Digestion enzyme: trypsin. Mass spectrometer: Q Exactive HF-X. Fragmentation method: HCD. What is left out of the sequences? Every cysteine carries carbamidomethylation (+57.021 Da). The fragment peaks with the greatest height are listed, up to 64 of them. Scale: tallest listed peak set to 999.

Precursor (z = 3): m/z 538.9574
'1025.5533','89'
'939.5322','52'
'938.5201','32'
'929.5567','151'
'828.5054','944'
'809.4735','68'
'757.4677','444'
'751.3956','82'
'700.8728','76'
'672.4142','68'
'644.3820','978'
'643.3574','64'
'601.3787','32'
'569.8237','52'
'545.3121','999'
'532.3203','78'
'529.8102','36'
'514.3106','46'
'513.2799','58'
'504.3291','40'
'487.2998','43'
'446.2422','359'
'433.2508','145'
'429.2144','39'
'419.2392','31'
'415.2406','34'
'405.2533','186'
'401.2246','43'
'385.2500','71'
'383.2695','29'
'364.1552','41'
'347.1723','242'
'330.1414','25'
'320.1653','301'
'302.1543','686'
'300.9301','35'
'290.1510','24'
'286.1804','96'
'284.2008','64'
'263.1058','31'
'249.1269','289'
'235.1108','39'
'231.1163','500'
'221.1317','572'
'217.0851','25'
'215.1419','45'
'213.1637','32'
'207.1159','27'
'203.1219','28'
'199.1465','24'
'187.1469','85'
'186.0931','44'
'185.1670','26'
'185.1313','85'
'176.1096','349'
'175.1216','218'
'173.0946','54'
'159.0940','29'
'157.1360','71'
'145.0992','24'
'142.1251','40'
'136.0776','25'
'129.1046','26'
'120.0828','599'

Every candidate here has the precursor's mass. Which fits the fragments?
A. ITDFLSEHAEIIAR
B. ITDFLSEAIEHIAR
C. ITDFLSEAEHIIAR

A. Matches (b and y ions) = 12 for A, 10 for B and 10 for C.

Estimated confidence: very likely, 90%
Ion assignments:
120.0828: imm(F)
175.1216: y1
1025.5533: y9
187.1469: a2
751.3956: y13++
700.8728: y12++
672.4142: y6
809.4735: y7
643.3574: y11++
513.2799: y9++
569.8237: y10++
215.1419: b2
938.5201: y8
601.3787: y5
Probable second peptide in the scan: FTALVVVGDR [z=2] - b2 249.1269, y2 290.1510, b3 320.1653, y3 347.1723, b4 433.2508, y4 446.2422, b5 532.3203, y5 545.3121, y6 644.3820, y7 757.4677, y8 828.5054, y9 929.5567